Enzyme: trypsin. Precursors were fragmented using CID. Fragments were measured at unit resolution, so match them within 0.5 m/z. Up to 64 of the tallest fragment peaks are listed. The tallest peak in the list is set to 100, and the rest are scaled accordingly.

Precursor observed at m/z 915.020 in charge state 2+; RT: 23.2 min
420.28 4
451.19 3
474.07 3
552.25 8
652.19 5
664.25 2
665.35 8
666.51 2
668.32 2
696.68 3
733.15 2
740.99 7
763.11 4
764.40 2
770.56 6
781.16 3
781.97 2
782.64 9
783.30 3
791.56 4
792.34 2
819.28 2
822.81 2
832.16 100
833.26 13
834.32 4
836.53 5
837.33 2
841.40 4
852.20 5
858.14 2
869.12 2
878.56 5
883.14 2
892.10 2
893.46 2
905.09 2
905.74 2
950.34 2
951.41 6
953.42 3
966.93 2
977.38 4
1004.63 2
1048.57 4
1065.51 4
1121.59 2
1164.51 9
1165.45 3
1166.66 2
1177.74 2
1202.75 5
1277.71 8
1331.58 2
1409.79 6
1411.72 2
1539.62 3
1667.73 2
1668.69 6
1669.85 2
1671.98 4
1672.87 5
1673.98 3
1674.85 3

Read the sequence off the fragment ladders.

A neutral mass of 1828.025 Da follows from the precursor at m/z 915.020 with charge 2+.

y fragments, read from the C-terminus, starting with one water and one proton (19.018):
y1 451.19: +432.17 = K(+304.21)
y2 552.25: +101.06 = T
y3 665.35: +113.10 = L/I
y4 764.40: +99.05 = V
y5 878.56: +114.16 = N
y7 1048.57: +170.01 = a gap that could be A + V, or G + L/I
y8 1177.74: +129.17 = E
y10 1409.79: +232.05 = a gap that could be M + T
Mass difference, last y ion to MH+: 419.24 = D with the terminal +304.21

The b series is read from the N-terminus and starts from a proton (1.007):
b1 420.28: +419.27 = D with the terminal +304.21
b3 652.19: +231.91 = a gap that could be M + T
b4 781.16: +128.97 = E
b5 852.20: +71.04 = A
b6 951.41: +99.21 = V
b7 1065.51: +114.10 = N
b8 1164.51: +99.00 = V
b9 1277.71: +113.20 = L/I
Last b -> MH+ - H2O (whole peptide): 533.31 = a gap that could be K(+304.21) + T

Together the steps give (+304.21)-D(231.91 Da)EAVNVLTK(+304.21), with each open stretch written as its mass. Leu and Ile weigh the same, so both are written L.

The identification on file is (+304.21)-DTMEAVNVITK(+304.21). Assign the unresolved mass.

231.91 = TM (calculated 232.088)
Peptide mass: 1828.023 Da (calculated).

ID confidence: near certain, 99%
Ion assignments: 451.19 = y1, 552.25 = y2, 665.35 = y3, 764.40 = y4, 878.56 = y5, 1048.57 = y7, 1177.74 = y8, 1409.79 = y10, 420.28 = b1, 652.19 = b3, 781.16 = b4, 852.20 = b5, 951.41 = b6, 1065.51 = b7, 1164.51 = b8, 1277.71 = b9, 666.51 = y3 M+1, 1165.45 = b8 M+1